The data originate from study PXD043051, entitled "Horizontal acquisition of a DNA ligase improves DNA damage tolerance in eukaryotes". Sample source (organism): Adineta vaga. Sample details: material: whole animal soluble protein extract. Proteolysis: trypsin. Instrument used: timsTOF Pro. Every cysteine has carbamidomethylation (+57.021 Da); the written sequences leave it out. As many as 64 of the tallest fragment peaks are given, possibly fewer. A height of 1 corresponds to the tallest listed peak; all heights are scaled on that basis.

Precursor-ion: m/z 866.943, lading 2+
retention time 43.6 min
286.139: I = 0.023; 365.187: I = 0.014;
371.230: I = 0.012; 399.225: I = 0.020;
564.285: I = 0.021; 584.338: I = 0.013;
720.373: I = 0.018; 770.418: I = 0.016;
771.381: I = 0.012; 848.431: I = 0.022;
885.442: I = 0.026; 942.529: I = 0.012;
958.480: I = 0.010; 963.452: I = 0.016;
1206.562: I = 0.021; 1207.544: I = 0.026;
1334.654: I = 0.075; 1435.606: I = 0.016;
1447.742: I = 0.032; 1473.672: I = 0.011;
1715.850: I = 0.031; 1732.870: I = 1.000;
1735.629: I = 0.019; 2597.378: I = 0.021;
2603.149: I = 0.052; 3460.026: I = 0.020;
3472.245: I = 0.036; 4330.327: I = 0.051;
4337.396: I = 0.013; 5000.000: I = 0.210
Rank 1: GEVIKGWDQGVAQMSK
Conf.: 99%
Molecular formula: C75H121N21O24S; Intensity explained: 71%; Bond coverage: 9 of 15; Observed mass: 1731.871 Da; Order not shown by the fragments: G1-V3, G10-V11, A12-Q13, M14-K16
Annotation: 1732.870: p+; 1334.654: y12+; 1447.742: y13+; 885.442: b8+; 286.139: b3+; 848.431: y8+; 1206.562: y11+; 564.285: y5+; 399.225: b4+; 720.373: y7+; 770.418: b7+; 963.452: y9+; 365.187: y3+; 584.338: b6+; 371.230: a4+